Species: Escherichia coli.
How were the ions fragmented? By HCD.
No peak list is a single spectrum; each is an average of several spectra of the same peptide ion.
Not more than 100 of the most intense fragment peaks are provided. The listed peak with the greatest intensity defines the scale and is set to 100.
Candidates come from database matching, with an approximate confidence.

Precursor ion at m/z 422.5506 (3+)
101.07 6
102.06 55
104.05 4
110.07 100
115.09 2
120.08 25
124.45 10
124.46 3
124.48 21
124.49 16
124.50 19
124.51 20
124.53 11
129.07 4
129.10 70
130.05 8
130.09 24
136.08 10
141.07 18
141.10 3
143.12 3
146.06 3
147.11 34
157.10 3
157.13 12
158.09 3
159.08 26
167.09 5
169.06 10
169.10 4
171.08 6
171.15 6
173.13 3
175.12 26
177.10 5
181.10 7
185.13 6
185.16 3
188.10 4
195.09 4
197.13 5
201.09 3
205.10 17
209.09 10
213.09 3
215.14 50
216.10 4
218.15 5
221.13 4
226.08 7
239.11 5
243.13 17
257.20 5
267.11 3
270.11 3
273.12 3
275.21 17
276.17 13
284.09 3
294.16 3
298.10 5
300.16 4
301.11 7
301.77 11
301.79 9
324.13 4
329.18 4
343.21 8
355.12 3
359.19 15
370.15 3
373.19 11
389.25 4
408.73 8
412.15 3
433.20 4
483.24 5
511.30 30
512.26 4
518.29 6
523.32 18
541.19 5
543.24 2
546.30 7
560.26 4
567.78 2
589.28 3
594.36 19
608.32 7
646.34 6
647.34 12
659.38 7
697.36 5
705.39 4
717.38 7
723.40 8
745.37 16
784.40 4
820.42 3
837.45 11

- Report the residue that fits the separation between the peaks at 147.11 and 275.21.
  That is a gap of 128.10, so it matches lysine (K) (residue mass 128.09).

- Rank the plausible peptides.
  LEGENEATFKK
P(correct): 99%

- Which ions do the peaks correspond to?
  102.06 Imm-E; 120.08 Imm-F; 129.10 y1-H2O; 130.09 y1-NH3; 147.11 y1; 215.14 a2; 243.13 b2; 257.20 y2-H2O; 275.21 y2; 300.16 b3; 301.11 int. GEN; 512.26 y9++; 523.32 y4; 543.24 b5; 567.78 y10-H2O++; 594.36 y5; 705.39 y6-H2O; 723.40 y6; 820.42 y7-NH3; 837.45 y7

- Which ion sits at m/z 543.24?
  The peak at m/z 543.24 comes from b5, that is, the first 5 residues (LEGEN), charge 1+.

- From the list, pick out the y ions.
  y1, y2, y4, y5, y6, y7 and y9.